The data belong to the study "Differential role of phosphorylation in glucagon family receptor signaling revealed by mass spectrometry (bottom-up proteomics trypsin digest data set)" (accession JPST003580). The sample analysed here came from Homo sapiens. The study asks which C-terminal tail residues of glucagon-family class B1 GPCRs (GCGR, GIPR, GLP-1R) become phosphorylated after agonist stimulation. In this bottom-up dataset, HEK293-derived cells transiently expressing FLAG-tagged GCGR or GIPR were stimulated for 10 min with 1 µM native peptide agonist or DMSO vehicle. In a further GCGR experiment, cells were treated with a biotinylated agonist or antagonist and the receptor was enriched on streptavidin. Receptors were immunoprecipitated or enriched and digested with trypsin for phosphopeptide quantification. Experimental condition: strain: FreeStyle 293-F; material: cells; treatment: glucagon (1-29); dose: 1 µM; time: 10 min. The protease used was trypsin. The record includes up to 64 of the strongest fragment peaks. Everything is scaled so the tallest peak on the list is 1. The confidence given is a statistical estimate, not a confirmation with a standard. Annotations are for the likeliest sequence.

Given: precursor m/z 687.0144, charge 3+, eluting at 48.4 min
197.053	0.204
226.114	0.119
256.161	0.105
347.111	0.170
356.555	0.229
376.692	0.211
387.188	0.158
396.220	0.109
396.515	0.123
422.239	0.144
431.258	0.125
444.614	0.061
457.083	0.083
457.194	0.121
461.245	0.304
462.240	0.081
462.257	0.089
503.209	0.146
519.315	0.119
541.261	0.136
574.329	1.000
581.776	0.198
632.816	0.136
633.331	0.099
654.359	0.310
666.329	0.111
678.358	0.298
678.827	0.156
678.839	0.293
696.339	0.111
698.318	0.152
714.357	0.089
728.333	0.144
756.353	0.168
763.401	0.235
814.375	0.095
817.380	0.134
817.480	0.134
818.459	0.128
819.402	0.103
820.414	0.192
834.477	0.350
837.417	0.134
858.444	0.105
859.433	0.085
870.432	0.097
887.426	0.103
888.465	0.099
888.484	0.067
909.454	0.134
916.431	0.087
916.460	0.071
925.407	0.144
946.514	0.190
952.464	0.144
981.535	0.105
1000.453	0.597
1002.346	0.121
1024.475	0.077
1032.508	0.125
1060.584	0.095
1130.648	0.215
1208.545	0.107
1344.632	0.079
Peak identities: 461.245 is y(5), 574.329 is y(6), 834.477 is y(8), 654.359 is b(5), 814.375 is b(6), 1000.453 is b(8), 1208.545 is b(10)-17, 819.402 is b(14)-18(2+)
Call: (cam)-RPTEIC(cam)ADPQFIIGGATR
Probability correct: 0.30
Other contenders: something else (confidence 0.70)
Precursor neutral mass: 2058.021 Da